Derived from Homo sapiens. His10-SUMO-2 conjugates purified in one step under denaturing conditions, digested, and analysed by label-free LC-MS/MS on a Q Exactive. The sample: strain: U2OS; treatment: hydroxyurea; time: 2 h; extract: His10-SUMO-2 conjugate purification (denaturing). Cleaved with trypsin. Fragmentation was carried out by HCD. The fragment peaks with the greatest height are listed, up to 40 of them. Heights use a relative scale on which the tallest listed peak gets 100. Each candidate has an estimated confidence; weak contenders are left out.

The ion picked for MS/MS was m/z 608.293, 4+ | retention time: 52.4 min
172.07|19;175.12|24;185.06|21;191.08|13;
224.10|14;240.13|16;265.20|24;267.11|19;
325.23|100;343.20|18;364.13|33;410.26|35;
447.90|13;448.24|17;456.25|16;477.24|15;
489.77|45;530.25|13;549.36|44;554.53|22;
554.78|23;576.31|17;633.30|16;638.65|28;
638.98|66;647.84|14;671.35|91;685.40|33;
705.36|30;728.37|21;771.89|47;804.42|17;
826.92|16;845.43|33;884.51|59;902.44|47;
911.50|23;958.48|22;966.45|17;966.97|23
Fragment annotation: y1+ +R (175.12); y7++ (489.77); y10++ +PHE (671.35); y10+++ (447.90); y11++ +N (728.37); y12++ +S (771.89); y13++ +F (845.43); y14++ +N (902.44); y18++++ (554.53); y10+++ M+1 (448.24); y18++++ M+1 (554.78)
Peptide: [Carbamyl]-DGPSVQNFSNPHEPWNRLHR - 0.90
PTMs: carbamylation on the N-terminus
Molecular formula: C105H152N36O32
Theoretical neutral mass: 2429.1373 Da
Share of listed intensity explained: 33%
Backbone bonds with an ion: 8 of 19
Species: Homo sapiens
Precursor neutral mass: 2429.143 Da
Residues the ladder does not order: D1-G2, P3-Q6, P11-E13, P14-H19